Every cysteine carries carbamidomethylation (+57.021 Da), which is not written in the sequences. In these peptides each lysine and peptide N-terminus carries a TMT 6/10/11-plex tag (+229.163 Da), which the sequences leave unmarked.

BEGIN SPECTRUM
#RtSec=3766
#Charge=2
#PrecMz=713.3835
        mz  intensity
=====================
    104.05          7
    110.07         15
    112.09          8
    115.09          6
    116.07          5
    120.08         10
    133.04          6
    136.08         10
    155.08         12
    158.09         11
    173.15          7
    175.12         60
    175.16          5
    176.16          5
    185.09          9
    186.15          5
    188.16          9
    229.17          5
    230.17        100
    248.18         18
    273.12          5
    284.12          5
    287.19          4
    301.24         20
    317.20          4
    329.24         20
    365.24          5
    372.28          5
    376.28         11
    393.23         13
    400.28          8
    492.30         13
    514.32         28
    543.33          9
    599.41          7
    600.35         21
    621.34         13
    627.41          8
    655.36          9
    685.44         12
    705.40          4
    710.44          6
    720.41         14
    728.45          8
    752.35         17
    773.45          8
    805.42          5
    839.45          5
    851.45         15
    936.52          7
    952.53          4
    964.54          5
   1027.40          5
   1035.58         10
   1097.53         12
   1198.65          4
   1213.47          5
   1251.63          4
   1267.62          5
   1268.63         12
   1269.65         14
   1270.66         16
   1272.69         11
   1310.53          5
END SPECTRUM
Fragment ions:
mz,ion
175.12,y1 +R
805.42,y7
1097.53,y9 +YE
329.24,b1 +V
492.30,b2 +Y
621.34,b3 +E
720.41,b4 +V
851.45,b5 +M
964.54,b6 +L
1035.58,b7 +A
158.09,y1-17
273.12,y2-17
301.24,a1
104.05,imm M
112.09,imm R-17
136.08,imm Y
230.17,whole tag
Likeliest peptide: VYEVMLATDR
Estimated confidence: 0.99
Elemental formula: C60[13C]4H105N14[15N]O19S | Calculated monoisotopic mass: 1424.7536 Da | Precursor error: -0.8 ppm | Explained intensity: 44% | Cleavages seen: 8 of 9 | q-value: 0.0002 | Order taken from the database: T8-D9
Another precursor seems to contribute: GLNLTTPGECDGFCVNR/3 at m/z 713.68, with b2 400.28, b3 514.32, b4 627.41, b5 728.45, y6 752.35, y8 1027.40, y10 1213.47, y11 1310.53

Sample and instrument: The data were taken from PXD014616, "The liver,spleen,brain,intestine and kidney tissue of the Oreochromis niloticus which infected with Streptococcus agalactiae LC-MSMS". The sample material stems from Oreochromis niloticus niloticus. The digesting enzyme was trypsin. Acquired on Q Exactive with HCD.